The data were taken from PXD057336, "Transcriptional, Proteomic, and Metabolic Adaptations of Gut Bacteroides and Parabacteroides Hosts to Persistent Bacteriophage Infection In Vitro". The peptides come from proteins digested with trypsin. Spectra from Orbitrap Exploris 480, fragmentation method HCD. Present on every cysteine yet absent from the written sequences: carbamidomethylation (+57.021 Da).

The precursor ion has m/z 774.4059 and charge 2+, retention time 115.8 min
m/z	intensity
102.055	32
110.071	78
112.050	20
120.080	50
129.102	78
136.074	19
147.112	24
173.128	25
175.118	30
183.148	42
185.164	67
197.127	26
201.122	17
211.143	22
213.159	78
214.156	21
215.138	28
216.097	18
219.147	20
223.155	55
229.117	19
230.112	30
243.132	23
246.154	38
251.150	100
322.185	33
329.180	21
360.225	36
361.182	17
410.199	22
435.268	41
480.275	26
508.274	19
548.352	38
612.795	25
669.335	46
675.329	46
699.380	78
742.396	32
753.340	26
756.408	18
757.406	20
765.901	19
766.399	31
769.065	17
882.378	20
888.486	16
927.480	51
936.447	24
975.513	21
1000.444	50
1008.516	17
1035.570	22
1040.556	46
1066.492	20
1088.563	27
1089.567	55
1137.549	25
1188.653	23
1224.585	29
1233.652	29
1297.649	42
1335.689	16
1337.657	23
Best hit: HLALLPYVTDM(+15.99)MK - 60% / HLALLPYVTDMM(+15.99)K - 30%
Precursor neutral mass: 1546.797 Da
Peak annotations, assuming the first: 147.112 y1+, 1000.444 y8+, 1297.649 y11+, 251.150 b2+, 322.185 b3+, 435.268 b4+, 548.352 b5+, 129.102 y1-H2O+, 936.447 y8-CH4SO+, 1233.652 y11-CH4SO+, 223.155 a2+, 742.396 parent-CH4SO++, 110.071 imm H, 136.074 imm Y